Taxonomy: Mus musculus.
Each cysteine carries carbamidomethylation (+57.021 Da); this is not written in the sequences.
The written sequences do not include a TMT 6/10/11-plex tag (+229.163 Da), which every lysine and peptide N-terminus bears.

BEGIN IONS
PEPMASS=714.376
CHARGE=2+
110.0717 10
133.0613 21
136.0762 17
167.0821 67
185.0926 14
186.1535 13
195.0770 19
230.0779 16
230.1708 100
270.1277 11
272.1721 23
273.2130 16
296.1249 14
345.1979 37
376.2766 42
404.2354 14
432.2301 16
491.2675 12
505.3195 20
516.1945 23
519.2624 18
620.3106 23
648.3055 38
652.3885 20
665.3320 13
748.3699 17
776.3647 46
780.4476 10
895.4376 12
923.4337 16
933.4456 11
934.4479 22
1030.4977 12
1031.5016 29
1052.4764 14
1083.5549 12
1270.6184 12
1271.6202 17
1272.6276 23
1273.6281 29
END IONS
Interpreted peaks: 376.2766 y1 +K | 505.3195 y2 +E | 652.3885 y3 +F | 780.4476 y4 +Q | 1083.5549 y7 +SSE | 345.1979 b1 +N[Deamidated] | 432.2301 b2 +S | 519.2624 b3 +S | 648.3055 b4 +E | 776.3647 b5 +Q | 923.4337 b6 +F | 1052.4764 b7 +E | 404.2354 a2 | 491.2675 a3 | 620.3106 a4 | 748.3699 a5 | 895.4376 a6 | 230.1708 cleaved tag
Best match: N[Deamidated]SSEQFEK, confident
Monoisotopic mass: 1426.7346 Da
Matched intensity: 52%
Observed mass: 1426.737 Da